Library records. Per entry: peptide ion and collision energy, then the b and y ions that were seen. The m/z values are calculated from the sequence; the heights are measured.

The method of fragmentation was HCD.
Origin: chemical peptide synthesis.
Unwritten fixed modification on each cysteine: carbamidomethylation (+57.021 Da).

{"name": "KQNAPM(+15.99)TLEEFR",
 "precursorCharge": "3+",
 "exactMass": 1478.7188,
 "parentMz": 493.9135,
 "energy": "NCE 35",
 "peaks": [[175.119, 29, "y1"], [221.624, 2, "b4++"], [257.161, 3, "b2"], [270.150, 12, "b5++"], [322.187, 48, "y2"], [343.668, 8, "b6++"], [371.204, 11, "b3"], [394.192, 3, "b7++"], [442.241, 74, "b4"], [451.230, 29, "y3"], [519.750, 5, "y8++"], [539.294, 4, "b5"], [580.273, 100, "y4"], [686.329, 10, "b6"], [693.357, 34, "y5"], [787.377, 9, "b7"], [794.404, 39, "y6"], [941.440, 2, "y7"]]}

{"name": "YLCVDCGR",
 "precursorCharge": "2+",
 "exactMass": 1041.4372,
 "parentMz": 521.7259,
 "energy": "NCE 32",
 "peaks": [[175.119, 3, "y1"], [232.140, 2, "y2"], [277.155, 12, "b2"], [383.652, 7, "y6++"], [392.171, 28, "y3"], [437.185, 6, "b3"], [440.194, 2, "y7++"], [507.198, 30, "y4"], [606.266, 33, "y5"], [766.297, 100, "y6"], [879.381, 12, "y7"]]}

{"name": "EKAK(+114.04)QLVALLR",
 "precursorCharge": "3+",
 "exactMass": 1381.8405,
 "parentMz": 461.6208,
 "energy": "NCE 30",
 "peaks": [[175.119, 8, "y1"], [286.164, 1, "b4++"], [286.200, 1, "y5++"], [288.203, 7, "y2"], [329.182, 2, "b3"], [350.193, 1, "b5++"], [401.287, 18, "y3"], [406.735, 2, "b6++"], [472.324, 100, "y4"], [571.393, 50, "y5"], [627.406, 1, "y10++"], [684.477, 18, "y6"], [699.378, 9, "b5"]]}

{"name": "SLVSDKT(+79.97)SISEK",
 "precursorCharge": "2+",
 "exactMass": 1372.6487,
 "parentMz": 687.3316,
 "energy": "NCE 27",
 "peaks": [[147.113, 23, "y1"], [201.123, 77, "b2"], [276.155, 13, "y2"], [300.192, 30, "b3"], [363.187, 50, "y3"], [387.224, 7, "b4"], [476.271, 6, "y4"], [502.251, 9, "b5"], [537.739, 33, "y9++"], [563.304, 23, "y5"], [587.274, 100, "y10++"], [630.346, 12, "b6"], [643.816, 13, "y11++"], [744.318, 7, "y6"], [811.360, 8, "b7"], [872.412, 19, "y7"], [898.392, 6, "b8"], [987.439, 20, "y8"], [1011.476, 13, "b9"], [1074.471, 89, "y9"], [1173.540, 33, "y10"], [1227.550, 6, "b11"]]}